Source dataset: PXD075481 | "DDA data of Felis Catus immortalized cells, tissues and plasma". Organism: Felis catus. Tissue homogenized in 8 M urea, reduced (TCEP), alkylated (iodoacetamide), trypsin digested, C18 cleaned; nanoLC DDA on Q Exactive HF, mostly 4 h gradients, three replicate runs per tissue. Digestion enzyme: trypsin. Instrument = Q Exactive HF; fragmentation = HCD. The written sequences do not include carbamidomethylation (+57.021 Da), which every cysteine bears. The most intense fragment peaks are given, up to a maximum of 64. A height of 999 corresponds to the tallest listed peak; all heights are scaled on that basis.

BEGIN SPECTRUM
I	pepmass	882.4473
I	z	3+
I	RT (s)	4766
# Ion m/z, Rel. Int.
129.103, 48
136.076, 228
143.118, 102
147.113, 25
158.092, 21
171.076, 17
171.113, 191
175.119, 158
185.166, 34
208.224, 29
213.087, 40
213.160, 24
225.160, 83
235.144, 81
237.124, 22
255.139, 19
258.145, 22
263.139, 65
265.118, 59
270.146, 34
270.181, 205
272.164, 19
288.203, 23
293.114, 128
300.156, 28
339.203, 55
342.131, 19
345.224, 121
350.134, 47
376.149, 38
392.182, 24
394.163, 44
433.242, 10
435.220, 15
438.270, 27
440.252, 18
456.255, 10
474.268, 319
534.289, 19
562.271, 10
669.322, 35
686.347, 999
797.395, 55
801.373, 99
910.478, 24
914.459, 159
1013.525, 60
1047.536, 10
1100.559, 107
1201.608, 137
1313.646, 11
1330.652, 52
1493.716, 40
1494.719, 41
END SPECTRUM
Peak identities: y1 (175.119), y7 (797.395), y8 (910.478), y9 (1047.536), b2 (171.113), y1-17 (158.092), a2 (143.118), Imm-Y (136.076)
Proposed sequence: LGISNQTHVVVYDGDHLGSFYAPR, 0.60 / something else, 0.40
Neutral mass: 2644.320 Da